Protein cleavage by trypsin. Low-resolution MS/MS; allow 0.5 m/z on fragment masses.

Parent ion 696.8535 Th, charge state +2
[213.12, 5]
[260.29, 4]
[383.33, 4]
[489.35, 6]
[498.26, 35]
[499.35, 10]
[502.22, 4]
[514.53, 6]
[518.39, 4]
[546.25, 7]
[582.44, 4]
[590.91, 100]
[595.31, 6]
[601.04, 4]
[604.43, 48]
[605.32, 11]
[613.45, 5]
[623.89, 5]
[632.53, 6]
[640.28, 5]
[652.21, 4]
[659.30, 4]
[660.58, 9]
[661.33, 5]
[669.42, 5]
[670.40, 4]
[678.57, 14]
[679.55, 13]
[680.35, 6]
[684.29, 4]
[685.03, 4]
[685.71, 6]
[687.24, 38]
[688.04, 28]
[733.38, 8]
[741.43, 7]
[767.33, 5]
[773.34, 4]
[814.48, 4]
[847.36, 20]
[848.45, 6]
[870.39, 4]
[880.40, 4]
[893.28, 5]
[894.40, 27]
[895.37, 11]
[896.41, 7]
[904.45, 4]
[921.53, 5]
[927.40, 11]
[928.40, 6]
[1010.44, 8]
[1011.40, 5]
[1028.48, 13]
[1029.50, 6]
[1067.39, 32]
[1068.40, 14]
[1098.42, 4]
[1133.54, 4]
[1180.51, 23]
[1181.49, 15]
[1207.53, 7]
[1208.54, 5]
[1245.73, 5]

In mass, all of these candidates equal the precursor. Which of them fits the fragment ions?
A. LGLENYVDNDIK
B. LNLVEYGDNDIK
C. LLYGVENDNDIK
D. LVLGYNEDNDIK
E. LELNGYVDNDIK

D.

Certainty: very high
Ions assigned: b2 213.12, y2 260.29, b4 383.33, y4 489.35, a5 518.39, b5 546.25, y10^2 590.91, y5 604.43, y5 13C 605.32, y11^2 640.28, b6 660.58, y6 733.38, y7 847.36, y7 13C 848.45, b8 904.45, y8 1010.44, y8 13C 1011.40, y9 1067.39, y9 13C 1068.40, b10 1133.54, y10 1180.51, y10 13C 1181.49